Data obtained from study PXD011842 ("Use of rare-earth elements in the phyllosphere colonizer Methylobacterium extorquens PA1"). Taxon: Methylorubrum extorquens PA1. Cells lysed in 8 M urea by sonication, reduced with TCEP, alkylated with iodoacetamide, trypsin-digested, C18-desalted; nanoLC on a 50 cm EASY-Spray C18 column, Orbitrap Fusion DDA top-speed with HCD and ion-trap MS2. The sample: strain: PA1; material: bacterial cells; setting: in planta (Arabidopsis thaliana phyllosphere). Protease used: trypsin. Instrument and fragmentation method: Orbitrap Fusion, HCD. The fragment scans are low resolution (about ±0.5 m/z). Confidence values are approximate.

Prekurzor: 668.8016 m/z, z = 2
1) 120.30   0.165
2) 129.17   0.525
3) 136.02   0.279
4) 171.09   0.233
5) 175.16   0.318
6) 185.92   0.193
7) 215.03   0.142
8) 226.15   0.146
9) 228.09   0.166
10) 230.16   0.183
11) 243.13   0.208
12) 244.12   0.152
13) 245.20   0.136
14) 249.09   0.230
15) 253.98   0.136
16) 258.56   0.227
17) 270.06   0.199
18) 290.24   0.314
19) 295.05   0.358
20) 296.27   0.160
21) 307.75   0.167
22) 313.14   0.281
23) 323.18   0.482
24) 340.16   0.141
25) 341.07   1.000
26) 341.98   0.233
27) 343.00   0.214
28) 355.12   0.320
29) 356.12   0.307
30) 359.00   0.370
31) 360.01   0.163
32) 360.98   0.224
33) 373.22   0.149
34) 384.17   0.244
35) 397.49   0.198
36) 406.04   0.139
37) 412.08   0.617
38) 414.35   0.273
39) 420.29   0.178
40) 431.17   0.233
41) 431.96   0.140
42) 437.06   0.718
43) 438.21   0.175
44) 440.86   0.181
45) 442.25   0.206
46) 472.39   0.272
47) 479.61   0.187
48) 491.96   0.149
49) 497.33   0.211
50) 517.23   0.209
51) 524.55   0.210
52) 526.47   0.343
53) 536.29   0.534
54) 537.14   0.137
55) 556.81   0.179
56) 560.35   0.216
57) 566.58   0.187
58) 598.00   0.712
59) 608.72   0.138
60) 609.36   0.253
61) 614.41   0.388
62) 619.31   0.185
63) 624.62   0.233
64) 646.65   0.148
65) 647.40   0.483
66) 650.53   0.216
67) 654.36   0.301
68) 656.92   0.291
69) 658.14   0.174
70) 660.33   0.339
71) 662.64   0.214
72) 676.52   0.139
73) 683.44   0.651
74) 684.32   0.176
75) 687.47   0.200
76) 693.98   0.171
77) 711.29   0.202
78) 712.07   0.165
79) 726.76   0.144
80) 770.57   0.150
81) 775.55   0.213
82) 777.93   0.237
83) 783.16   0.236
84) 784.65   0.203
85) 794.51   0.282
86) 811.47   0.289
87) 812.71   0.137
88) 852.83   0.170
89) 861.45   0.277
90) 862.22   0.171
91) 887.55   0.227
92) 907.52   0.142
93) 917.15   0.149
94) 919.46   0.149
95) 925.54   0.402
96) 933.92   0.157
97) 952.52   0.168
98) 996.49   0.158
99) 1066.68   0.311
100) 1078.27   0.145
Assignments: 120.30 [F immonium] | 175.16 [y1] | 270.06 [b3] | 290.24 [y2] | 323.18 [b4-H2O] | 341.07 [b4] | 536.29 [y4] | 537.14 [y4+i] | 654.36 [b7] | 683.44 [y5] | 684.32 [y5+i] | 811.47 [y6] | 907.52 [y7-H2O] | 925.54 [y7] | 996.49 [y8]
Sequence: (pyro)-QASAANQFVM(ox)DR - 99%
Chemical formula: C55H85N17O20S
Monoisotopic mass: 1335.5877 Da
Precursor mass error: +0.7 ppm
Bond coverage: 8 of 11
Protein's organism: Methylorubrum extorquens
Neutral mass: 1335.589 Da
Residues the ladder does not order: Q1-S3, V9-M10